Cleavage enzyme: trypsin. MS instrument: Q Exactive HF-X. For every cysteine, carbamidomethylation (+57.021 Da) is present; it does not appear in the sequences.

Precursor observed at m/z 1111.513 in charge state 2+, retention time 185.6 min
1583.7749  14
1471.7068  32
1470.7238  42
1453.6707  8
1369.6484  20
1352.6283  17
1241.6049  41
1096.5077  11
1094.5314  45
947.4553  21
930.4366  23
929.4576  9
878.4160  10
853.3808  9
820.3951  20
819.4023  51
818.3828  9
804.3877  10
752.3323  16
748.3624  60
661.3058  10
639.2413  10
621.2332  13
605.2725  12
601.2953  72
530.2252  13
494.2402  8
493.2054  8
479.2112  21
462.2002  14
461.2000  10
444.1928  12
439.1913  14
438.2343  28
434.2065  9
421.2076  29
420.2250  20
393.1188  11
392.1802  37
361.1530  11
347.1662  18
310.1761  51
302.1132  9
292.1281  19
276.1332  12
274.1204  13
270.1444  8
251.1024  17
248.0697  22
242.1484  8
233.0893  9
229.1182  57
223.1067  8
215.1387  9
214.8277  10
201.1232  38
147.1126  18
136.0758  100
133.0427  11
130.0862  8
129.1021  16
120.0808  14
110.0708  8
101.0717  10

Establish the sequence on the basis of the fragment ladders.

The precursor, m/z 1111.513 with charge state 2+, has neutral mass 2221.011 Da.

y ions in order from the C-terminus, measured from water plus a proton (19.018):
y1 147.1126: +128.0948 = K
y2 310.1761: +163.0635 = Y
y3 438.2343: +128.0582 = Q
y4 601.2953: +163.0610 = Y
y5 748.3624: +147.0671 = F
y6 819.4023: +71.0399 = A
y7 947.4553: +128.0530 = Q
y8 1094.5314: +147.0761 = F
y9 1241.6049: +147.0735 = F
y10 1369.6484: +128.0435 = Q
y12 1583.7749: +214.1265 = a gap (could be L/I + T, in either order)
From the last y ion to the intact peptide (MH+): 638.24 = a gap, not read here

b series from the N-terminal end, starting value H+ (1.007):
b2 229.1182: +228.1109 = a gap (could be D + L/I, or E + V, or M + P, in either order)
b3 392.1802: +163.0620 = Y
b4 479.2112: +87.0310 = S
b5 639.2413: +160.0301 = C(+57.02)
b6 752.3323: +113.0910 = L/I
b7 853.3808: +101.0485 = T

That gives [228.1109]YSCLTQFFQAFYQYK; these steps do not settle the rest. Mass does not tell L from I, so L stands for either.

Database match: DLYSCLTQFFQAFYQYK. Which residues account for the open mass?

228.1109: DL, 228.111 by calculation
Total: 2221.019 Da calculated, 2221.011 Da from the precursor.

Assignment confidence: 0.99
Identified fragments:
101.07: Q immonium
120.08: F immonium
129.10: y1-H2O
130.09: y1-NH3
133.04: C(cam) immonium
136.08: Y immonium
147.11: y1
201.12: a2
215.14: int. LT
223.11: int. YS-CO
229.12: b2
248.07: int. SC
251.10: int. YS
274.12: int. CL
276.13: int. QF
292.13: int. YQ
310.18: y2
361.15: int. SCL
392.18: b3
420.23: y3-H2O
421.21: y3-NH3
438.23: y3
461.20: b4-H2O
462.20: int. SCLT
479.21: b4
494.24: int. FFQA
601.30: y4
621.23: b5-H2O
639.24: b5
748.36: y5
752.33: b6
819.40: y6
853.38: b7
930.44: y7-NH3
947.46: y7
1094.53: y8
1241.60: y9
1352.63: y10-NH3
1369.65: y10
1453.67: y11-NH3
1470.72: y11
1583.77: y12